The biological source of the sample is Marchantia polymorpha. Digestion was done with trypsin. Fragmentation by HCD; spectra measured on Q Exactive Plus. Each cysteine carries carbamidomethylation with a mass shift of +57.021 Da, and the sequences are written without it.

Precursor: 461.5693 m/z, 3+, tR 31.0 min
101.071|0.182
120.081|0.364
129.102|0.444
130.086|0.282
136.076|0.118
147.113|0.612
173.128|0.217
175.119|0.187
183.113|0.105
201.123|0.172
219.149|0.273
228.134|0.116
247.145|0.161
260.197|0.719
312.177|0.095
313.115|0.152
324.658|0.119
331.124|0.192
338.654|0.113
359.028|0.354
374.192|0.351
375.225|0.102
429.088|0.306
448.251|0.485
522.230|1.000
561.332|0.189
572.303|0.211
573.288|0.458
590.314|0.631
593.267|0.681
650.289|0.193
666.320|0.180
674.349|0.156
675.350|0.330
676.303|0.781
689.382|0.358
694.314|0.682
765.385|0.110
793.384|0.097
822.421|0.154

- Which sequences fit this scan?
  RYSDATVQSDIK (99%)

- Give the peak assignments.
  147.113: y1, 260.197: y2, 375.225: y3, 590.314: y5, 689.382: y6, 522.230: b4, 593.267: b5, 694.314: b6, 793.384: b7, 129.102: y1-H2O, 130.086: y1-NH3, 572.303: y5-H2O, 573.288: y5-NH3, 676.303: b6-H2O, 338.654: b6-H2O++, 666.320: a6, 765.385: a7, 173.128: TV-CO internal, 183.113: TV-H2O internal, 201.123: TV internal, 228.134: VQ internal, 313.115: QSD-H2O internal, 331.124: QSD internal, 101.071: imm Q, 136.076: imm Y

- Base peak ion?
  The peak at m/z 522.230 belongs to b4, i.e. the first 4 residues (RYSD), charge 1+.

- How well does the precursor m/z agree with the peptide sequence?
  The calculated m/z is 461.5685, so the error is +1.7 ppm.